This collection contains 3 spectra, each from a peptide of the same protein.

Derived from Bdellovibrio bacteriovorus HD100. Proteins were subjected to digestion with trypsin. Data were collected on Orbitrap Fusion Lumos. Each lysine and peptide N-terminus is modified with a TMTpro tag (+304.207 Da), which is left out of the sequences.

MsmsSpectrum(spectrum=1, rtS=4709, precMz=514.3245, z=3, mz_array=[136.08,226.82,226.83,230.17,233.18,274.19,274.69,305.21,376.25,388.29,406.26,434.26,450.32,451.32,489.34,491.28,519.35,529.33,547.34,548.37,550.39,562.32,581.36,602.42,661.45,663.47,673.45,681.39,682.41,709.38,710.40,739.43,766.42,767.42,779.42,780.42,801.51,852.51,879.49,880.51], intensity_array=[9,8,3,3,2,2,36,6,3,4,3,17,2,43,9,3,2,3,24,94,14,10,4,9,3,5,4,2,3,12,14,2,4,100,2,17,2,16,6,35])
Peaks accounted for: y1 +K (451.32), y2 +P (548.37), y2^2 (274.69), y3 +I (661.45), b1 +E (434.26), b2 +L (547.34), b3 +Y (710.40), b4 +G (767.42), b5 +I (880.51), b2-18 (529.33), a1 (406.26), a2 (519.35), a3 (682.41), a4 (739.43), a5 (852.51), immonium Y (136.08), tag ion (305.21)
Suggested sequence: ELYGIIPK (confidence 0.99)
Further peaks fit a co-eluting peptide: ADAFAVIVK/3 at m/z 514.66, with b2 (491.28), y2 (550.39), b3 (562.32), y3 (663.47), b4 (709.38), b5 (780.42), b6 (879.49)

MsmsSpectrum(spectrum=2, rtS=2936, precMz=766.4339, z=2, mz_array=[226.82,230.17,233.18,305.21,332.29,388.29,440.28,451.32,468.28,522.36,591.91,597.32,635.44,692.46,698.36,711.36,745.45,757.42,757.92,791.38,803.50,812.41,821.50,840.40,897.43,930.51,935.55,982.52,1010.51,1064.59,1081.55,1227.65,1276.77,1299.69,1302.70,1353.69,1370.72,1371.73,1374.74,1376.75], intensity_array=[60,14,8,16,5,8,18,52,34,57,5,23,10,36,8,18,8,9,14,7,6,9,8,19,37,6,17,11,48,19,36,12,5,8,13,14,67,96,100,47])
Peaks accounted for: y1 +K (451.32), y2 +A (522.36), y3 +I (635.44), y4 +G (692.46), y5 +E (821.50), y6 +N (935.55), y7 +E (1064.59), b1 +Y (468.28), b2 +E (597.32), b3 +N (711.36), b4 +E (840.40), b5 +G (897.43), b6 +I (1010.51), b7 +A (1081.55), y5-18 (803.50), a1 (440.28), a4 (812.41), p-18^2 (757.42), p-17^2 (757.92), tag ion (305.21)
Suggested sequence: YENEGIAK (confidence 0.99)

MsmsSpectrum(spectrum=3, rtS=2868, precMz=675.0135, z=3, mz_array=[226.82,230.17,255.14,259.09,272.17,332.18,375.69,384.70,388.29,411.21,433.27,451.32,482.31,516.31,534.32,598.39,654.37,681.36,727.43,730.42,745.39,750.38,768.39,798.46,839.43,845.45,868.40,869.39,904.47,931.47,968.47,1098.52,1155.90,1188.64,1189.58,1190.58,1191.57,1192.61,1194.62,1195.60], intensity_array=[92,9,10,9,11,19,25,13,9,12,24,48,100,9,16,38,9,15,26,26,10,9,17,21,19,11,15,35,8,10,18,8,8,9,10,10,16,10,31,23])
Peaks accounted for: y1 +K (451.32), y2 +F (598.39), y3 +E (727.43), y4 +A (798.46), b1 +Q (433.27), b2 +T (534.32), b3 +M(+15.99) (681.36), b4 +S (768.39), b5 +A (839.43), b6 +E (968.47), b2-18 (516.31), b4-18 (750.38), b6-64 (904.47)
Suggested sequence: QTM(+15.99)SAEEQAEFK (confidence 0.99)

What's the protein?
3-methylcrotonoyl-CoA carboxylase beta subunit (mccB, Q6MHG5).

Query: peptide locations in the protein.
ELYGIIPK (288-295), YENEGIAK (385-392), QTMSAEEQAEFK (467-478).

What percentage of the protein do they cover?
28/535 residues (5%).